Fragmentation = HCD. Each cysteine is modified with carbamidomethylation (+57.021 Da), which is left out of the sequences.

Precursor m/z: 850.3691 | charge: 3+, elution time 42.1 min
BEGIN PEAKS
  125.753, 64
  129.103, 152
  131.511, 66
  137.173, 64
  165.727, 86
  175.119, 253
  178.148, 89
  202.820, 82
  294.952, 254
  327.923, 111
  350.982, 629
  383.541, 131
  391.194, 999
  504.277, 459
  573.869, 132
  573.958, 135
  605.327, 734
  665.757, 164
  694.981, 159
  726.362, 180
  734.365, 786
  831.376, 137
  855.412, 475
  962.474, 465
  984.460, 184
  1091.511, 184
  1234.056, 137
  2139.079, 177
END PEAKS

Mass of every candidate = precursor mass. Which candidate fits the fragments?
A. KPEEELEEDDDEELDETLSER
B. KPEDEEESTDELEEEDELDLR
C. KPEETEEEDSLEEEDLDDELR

KPEEELEEDDDEELDETLSER, candidate A.

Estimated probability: 0.99
Explained peaks:
- y(3), 391.194
- y(6), 734.365
- y(5), 605.327
- b(7), 855.412
- y(8), 962.474
- y(4), 504.277
- y(1), 175.119
- b(8), 984.460
- y(9), 1091.511
- b(6), 726.362
- y(7)-H2O, 831.376